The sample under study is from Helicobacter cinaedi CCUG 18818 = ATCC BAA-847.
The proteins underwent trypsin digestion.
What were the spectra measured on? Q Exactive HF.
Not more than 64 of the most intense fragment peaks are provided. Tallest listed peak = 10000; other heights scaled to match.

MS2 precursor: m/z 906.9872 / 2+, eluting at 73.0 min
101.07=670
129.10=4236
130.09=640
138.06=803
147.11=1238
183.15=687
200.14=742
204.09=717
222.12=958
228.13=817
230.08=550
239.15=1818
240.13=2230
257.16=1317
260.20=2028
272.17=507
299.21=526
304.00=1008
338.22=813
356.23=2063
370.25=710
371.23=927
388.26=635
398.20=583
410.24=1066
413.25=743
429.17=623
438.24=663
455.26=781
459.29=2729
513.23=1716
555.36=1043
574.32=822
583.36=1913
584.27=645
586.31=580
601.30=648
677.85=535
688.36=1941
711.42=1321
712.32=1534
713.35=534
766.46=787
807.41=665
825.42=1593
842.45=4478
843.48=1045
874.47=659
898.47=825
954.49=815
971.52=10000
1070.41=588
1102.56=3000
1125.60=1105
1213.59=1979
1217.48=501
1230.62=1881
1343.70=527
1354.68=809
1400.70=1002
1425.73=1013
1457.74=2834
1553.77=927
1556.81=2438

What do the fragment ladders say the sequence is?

Precursor at m/z 906.9872 and 2+, hence neutral mass 1811.960 Da.

y ladder, read from the C-terminal end, beginning with water plus a proton (19.018):
y1 147.11: +128.09 = K
y2 260.20: +113.09 = L/I
y3 388.26: +128.06 = Q
y4 459.29: +71.03 = A
y5 574.32: +115.03 = D
y6 688.36: +114.04 = N
y8 874.47: +186.11 = a mass that would fit S + V
y9 971.52: +97.05 = P
y10 1102.56: +131.04 = M
y11 1230.62: +128.06 = Q
y12 1343.70: +113.08 = L/I
y13 1400.70: +57.00 = G
y14 1457.74: +57.04 = G
y15 1556.81: +99.07 = V
Step from the final y ion to the whole peptide (MH+): 256.16 = a mass that would fit K + Q

Here is the b series, read from the N-terminus and starting from a proton (1.007):
b2 257.16: +256.15 = a mass that would fit K + Q
b3 356.23: +99.07 = V
b4 413.25: +57.02 = G
b6 583.36: +170.11 = a mass that would fit A + V, or G + L/I
b7 711.42: +128.06 = Q
b8 842.45: +131.03 = M
b? 1125.60: +283.15 = a mass that would fit P + W
b? 1354.68: +229.08 = a mass that would fit D + N
b? 1425.73: +71.05 = A
b? 1553.77: +128.04 = Q
Gap from the last b ion to MH+ - H2O: 241.19 = a mass that would fit K + L/I

Result: <256.15>VGGLQMP<186.11>NDAQLK, incomplete where a mass is shown. Mass does not tell L from I, so L stands for either.

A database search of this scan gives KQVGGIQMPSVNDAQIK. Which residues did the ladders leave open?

- KQ: calculated 256.154, observed 256.15
- SV: calculated 186.100, observed 186.11
Whole peptide: calculated 1811.956 Da, measured 1811.960.

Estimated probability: 99%
Fragment matches: 971.52 -> y9, 842.45 -> b8, 129.10 -> y1-18, 1102.56 -> y10, 1457.74 -> y14, 459.29 -> y4, 1556.81 -> y15, 240.13 -> b2-17, 356.23 -> b3, 260.20 -> y2, 1213.59 -> y11-17, 688.36 -> y6, 583.36 -> b6, 1230.62 -> y11, 239.15 -> b2-18, 513.23 -> PSVND internal, 825.42 -> b8-17, 711.42 -> b7, 257.16 -> b2, 147.11 -> y1, 1125.60 -> b11, 555.36 -> a6, 1425.73 -> b14, 1400.70 -> y13, 1553.77 -> b15, 371.23 -> y3-17, 898.47 -> precursor-17(2+), 574.32 -> y5, 228.13 -> QV internal, 954.49 -> y9-17, 338.22 -> b3-18, 1354.68 -> b13, 413.25 -> b4, 200.14 -> QV-28 internal, 370.25 -> y3-18, 101.07 -> immonium Q, 874.47 -> y8, 584.27 -> PSVNDA internal, 130.09 -> y1-17, 388.26 -> y3, 429.17 -> NDAQ internal, 398.20 -> PSVN internal, 230.08 -> ND internal, 677.85 -> b13(2+), 713.35 -> b14(2+), 1343.70 -> y12